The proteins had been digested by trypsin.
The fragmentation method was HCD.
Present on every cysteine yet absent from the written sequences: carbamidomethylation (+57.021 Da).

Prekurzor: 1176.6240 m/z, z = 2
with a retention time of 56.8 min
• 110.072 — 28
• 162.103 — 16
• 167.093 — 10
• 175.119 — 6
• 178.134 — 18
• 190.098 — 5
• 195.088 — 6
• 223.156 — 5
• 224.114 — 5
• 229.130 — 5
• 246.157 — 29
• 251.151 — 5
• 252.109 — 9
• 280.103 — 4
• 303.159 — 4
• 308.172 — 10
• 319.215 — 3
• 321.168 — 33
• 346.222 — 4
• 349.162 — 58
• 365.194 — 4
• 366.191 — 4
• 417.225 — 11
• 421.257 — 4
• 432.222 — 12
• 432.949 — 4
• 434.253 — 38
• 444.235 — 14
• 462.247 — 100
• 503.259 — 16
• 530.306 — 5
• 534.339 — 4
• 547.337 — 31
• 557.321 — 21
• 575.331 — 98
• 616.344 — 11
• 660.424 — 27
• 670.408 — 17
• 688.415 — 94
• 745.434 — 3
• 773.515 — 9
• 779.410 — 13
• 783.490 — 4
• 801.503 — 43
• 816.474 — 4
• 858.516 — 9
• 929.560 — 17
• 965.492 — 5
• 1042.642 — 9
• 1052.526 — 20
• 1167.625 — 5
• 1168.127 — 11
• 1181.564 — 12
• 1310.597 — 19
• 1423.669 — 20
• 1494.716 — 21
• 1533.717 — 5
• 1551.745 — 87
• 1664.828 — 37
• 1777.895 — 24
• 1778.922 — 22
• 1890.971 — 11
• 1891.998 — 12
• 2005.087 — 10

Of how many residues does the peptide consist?
22 residues long.

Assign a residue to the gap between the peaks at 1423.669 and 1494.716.
The difference is 71.047, which corresponds to alanine (A), residue mass 71.037.

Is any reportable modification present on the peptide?
Nope.

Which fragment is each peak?
immonium H 110.072, int GH-CO 167.093, y1 175.119, int GH 195.088, int HL-CO 223.156, y2-NH3 229.130, y2 246.157, int HL 251.151, int GGH 252.109, int GHL 308.172, a4 321.168, b4 349.162, int GGHL 365.194, int GHLL 421.257, y4 432.222, a5 434.253, b5-H2O 444.235, b5 462.247, y5 503.259, a6 547.337, b6-H2O 557.321, b6 575.331, y6 616.344, a7 660.424, b7-H2O 670.408, b7 688.415, y7 779.410, b8-H2O 783.490, b8 801.503, b9 858.516, b10 929.560, y8 965.492, b11 1042.642, y9 1052.526, precursor-H2O²⁺ 1167.625, precursor-NH3²⁺ 1168.127, y10 1181.564, y11 1310.597, y12 1423.669, y13 1494.716, y14-H2O 1533.717, y14 1551.745, y15 1664.828, y16 1777.895, y17 1890.971

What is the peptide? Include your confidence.
PGGHLLLIGALEESWYLAGEAR
Match confidence: firm